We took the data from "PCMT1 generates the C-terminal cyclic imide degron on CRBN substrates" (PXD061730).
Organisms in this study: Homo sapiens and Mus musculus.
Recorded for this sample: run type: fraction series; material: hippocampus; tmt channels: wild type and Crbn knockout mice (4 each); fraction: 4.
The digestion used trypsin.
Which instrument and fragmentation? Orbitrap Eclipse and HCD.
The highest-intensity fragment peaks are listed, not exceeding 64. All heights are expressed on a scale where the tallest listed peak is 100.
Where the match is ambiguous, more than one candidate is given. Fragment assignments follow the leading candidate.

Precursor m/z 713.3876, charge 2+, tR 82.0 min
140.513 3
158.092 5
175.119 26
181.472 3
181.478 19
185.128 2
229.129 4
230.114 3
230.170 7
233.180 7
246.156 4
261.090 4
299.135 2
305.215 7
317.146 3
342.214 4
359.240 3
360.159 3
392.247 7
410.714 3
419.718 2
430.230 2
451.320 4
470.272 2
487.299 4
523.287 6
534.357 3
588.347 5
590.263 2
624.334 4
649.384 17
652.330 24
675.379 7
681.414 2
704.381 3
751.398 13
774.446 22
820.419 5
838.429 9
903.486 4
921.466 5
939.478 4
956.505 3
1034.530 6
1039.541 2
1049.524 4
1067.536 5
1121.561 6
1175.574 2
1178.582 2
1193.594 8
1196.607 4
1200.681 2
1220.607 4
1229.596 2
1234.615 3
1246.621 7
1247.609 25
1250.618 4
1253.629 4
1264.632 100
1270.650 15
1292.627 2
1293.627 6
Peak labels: y1 +R = 175.119 | y2 +A = 246.156 | y3 +L = 359.240 | y4 +Q = 487.299 | y5 +T = 588.347 | y6 +S = 675.379 | y7 +V = 774.446 | y8 +E = 903.486 | y9 +M = 1034.530 | b1 +(tmtpro)-S = 392.247 | b2 +M = 523.287 | b3 +E = 652.330 | b4 +V = 751.398 | b5 +S = 838.429 | b6 +T = 939.478 | b7 +Q = 1067.536 | y1-NH3 = 158.092 | y2-NH3 = 229.129 | y3-NH3 = 342.214 | y4-NH3 = 470.272 | b5-H2O = 820.419 | b6-H2O = 921.466 | b7-H2O = 1049.524 | a3 = 624.334 | a7 = 1039.541 | parent-H2O^2+ = 704.381 | internal STQ-H2O = 299.135 | internal STQ = 317.146 | internal MEV = 360.159 | internal STQL = 430.230 | tag ion = 305.215
Proposed sequence: (tmtpro)-SMEVSTQLAR
Confidence: confident
Chemical formula: C53[13C]7H105N15[15N]2O20S; Calculated mass: 1424.7618 Da; Matched intensity: 42%; Backbone bonds with an ion: 9 of 9; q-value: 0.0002; Precursor neutral mass: 1424.761 Da; Stretches of unproven order: none